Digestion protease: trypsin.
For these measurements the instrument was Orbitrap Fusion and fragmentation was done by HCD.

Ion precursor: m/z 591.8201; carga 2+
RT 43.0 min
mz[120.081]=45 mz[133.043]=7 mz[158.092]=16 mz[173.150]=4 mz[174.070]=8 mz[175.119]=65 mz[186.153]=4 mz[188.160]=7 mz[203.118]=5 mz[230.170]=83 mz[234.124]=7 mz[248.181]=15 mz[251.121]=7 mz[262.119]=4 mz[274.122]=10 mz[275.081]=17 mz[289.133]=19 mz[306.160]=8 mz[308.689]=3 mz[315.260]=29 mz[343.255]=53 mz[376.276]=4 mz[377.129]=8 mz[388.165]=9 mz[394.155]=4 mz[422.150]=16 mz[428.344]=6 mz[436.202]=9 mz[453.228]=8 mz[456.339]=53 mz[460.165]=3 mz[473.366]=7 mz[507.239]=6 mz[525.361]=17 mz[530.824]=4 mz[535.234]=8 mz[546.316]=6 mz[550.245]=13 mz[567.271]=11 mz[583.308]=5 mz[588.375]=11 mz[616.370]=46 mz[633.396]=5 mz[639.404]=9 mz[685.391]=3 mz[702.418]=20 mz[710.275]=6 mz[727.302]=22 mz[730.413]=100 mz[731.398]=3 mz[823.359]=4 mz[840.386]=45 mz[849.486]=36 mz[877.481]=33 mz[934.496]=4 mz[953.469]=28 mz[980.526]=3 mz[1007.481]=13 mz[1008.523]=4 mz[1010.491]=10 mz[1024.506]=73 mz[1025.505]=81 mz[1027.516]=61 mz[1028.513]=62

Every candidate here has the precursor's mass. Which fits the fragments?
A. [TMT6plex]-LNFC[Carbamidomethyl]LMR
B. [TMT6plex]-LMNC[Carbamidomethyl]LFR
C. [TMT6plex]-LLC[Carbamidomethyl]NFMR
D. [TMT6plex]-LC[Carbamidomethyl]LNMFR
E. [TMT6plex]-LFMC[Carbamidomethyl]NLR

C.

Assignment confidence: secure, 99%
What each peak is: imm F (120.081) | imm C(cam) (133.043) | y1-NH3+ (158.092) | y1+ (175.119) | cleaved tag (230.170) | NF-CO internal (234.124) | NF internal (262.119) | LC[Carbamidomethyl] internal (274.122) | C[Carbamidomethyl]N internal (275.081) | y2-NH3+ (289.133) | y2+ (306.160) | a1+ (315.260) | b1+ (343.255) | LC[Carbamidomethyl]N internal (388.165) | C[Carbamidomethyl]NF internal (422.150) | a2+ (428.344) | y3-NH3+ (436.202) | y3+ (453.228) | b2+ (456.339) | LC[Carbamidomethyl]NF internal (535.234) | y4-NH3+ (550.245) | y4+ (567.271) | precursor-NH3++ (583.308) | a3+ (588.375) | b3+ (616.370) | a4+ (702.418) | y5-NH3+ (710.275) | y5+ (727.302) | b4+ (730.413) | y6-NH3+ (823.359) | y6+ (840.386) | a5+ (849.486) | b5+ (877.481) | a6+ (980.526) | b6+ (1008.523)